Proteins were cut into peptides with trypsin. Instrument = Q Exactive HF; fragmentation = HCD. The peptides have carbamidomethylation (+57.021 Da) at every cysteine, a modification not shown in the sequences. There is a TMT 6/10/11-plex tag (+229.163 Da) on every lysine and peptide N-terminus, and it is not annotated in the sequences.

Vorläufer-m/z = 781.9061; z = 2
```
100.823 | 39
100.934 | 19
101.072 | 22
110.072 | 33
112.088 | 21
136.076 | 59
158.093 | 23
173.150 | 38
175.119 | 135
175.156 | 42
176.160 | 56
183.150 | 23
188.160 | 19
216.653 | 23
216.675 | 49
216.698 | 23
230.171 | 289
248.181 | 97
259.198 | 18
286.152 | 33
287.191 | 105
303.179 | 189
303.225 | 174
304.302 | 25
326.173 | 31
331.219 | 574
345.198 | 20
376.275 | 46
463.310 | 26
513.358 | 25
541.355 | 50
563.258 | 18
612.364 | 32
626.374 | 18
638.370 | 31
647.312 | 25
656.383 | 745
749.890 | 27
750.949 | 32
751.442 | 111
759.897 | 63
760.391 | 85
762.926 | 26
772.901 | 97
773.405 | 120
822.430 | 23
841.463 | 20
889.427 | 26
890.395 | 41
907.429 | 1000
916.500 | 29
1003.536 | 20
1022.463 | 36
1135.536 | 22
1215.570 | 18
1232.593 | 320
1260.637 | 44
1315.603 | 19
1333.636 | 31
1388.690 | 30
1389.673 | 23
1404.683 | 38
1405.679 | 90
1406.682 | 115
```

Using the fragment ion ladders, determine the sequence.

The precursor ion at m/z 781.9061 carries charge 2+, so its neutral mass is 1561.798 Da.

y-ion series, C-terminus onward, starting at 19.018 (water plus a proton):
y1 175.119: +156.101 = R
y2 303.179: +128.060 = Q
y ion 647.312: +344.133 = a gap of unknown composition
y ion 907.429: +260.117 = possibly L/I + M(+15.99), or P + Y
y ion 1022.463: +115.034 = D
y ion 1135.536: +113.073 = L/I
y ion 1232.593: +97.057 = P
Spacing between the final y ion and MH+: 330.21 = T with the terminal +229.16

b ions read from the N-terminal end; the starting point is a proton (1.007):
b1 331.219: +330.212 = T with the terminal +229.16
b3 541.355: +210.136 = possibly L/I + P
b4 656.383: +115.028 = D
b6 916.500: +260.117 = possibly L/I + M(+15.99), or P + Y
b7 1003.536: +87.036 = S
b9 1260.637: +257.101 = possibly A + W, or C(+57.02) + P, or E + Q
b10 1388.690: +128.053 = Q
Last b ion to MH+ minus water: 156.10 = R

Combined: TPLD[260.117]S[257.101]QR. These steps give only the mass of each gap. Any L could be I.

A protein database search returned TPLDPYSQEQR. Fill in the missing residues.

260.117: PY, 260.116 by calculation
257.101: QE, 257.101 by calculation
The peptide's calculated mass is 1561.794 Da.

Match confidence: 99%
Explained peaks: 175.12 y1, 303.18 y2, 647.31 y5, 907.43 y7, 1022.46 y8, 1135.54 y9, 1232.59 y10, 331.22 b1, 541.36 b3, 656.38 b4, 916.50 b6, 1003.54 b7, 1260.64 b9, 1388.69 b10, 158.09 y1-NH3, 286.15 y2-NH3, 890.40 y7-NH3, 1215.57 y10-NH3, 638.37 b4-H2O, 303.23 a1, 513.36 a3, 772.90 parent-H2O++, 326.17 PLD internal, 101.07 Q immonium, 112.09 R-NH3 immonium, 136.08 Y immonium, 230.17 tag ion, 773.41 parent-H2O++ 13C